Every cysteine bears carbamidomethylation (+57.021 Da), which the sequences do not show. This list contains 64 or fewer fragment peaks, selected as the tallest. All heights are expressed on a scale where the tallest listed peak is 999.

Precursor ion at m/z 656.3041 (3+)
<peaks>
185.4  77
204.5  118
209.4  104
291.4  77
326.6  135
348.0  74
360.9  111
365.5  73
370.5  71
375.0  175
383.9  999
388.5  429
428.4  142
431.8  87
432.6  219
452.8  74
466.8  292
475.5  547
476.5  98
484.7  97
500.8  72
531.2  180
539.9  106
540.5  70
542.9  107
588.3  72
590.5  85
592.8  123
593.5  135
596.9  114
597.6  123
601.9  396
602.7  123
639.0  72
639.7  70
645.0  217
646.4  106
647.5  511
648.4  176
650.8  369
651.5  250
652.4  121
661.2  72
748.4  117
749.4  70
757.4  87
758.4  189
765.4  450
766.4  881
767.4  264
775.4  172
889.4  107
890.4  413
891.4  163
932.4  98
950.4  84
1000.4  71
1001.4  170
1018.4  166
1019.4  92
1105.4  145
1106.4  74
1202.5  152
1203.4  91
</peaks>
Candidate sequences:
1) AHRGTQNPSQDQGN(deam)SPSGK (confidence 90%)
Monoisotopic mass: 1965.8889 Da | Error: +0.8 ppm | Share of listed intensity explained: 50% | Backbone bonds with an ion: 10 of 18 | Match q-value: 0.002 | Protein: Semenogelin-1 (SEMG1, P04279) | Position in protein: 135-153 | Protein's organism: Homo sapiens | Measured neutral mass: 1965.890 Da | Stretches of unproven order: A1-R3, G4-Q6, N14-P16, S17-K19
Assignments:
<peaks>
185.4  77 n/a
204.5  118 n/a
209.4  104 n/a
291.4  77 y3
326.6  135 n/a
348.0  74 n/a
360.9  111 n/a
365.5  73 b3
370.5  71 n/a
375.0  175 n/a
383.9  999 n/a
388.5  429 y4 or y8++
428.4  142 n/a
431.8  87 b8++
432.6  219 n/a
452.8  74 n/a
466.8  292 n/a
475.5  547 b9++ or y5
476.5  98 n/a
484.7  97 n/a
500.8  72 y10-H2O++
531.2  180 n/a
539.9  106 n/a
540.5  70 n/a
542.9  107 n/a
588.3  72 n/a
590.5  85 y6
592.8  123 n/a
593.5  135 n/a
596.9  114 b11++
597.6  123 n/a
601.9  396 y12++
602.7  123 n/a
639.0  72 n/a
639.7  70 n/a
645.0  217 n/a
646.4  106 n/a
647.5  511 y7
648.4  176 y7 13C
650.8  369 p-H2O+++
651.5  250 b6
652.4  121 b6 13C
661.2  72 b12++
748.4  117 b7-NH3
749.4  70 b7-NH3 13C
757.4  87 y8-H2O
758.4  189 y8-NH3
765.4  450 b7
766.4  881 n/a
767.4  264 n/a
775.4  172 y8
889.4  107 n/a
890.4  413 y9
891.4  163 y9 13C
932.4  98 n/a
950.4  84 n/a
1000.4  71 y10-H2O
1001.4  170 n/a
1018.4  166 y10
1019.4  92 y10 13C
1105.4  145 y11
1106.4  74 y11 13C
1202.5  152 y12
1203.4  91 y12 13C
</peaks>

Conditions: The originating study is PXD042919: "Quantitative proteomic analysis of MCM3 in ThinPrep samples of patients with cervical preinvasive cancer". Organism: Homo sapiens. Sample conditions: material: cervical cytology cells (ThinPrep liquid-based sample); method: Orbitrap Fusion Lumos, DDA. Protease used: trypsin. Low-resolution MS/MS; allow 0.5 m/z on fragment masses.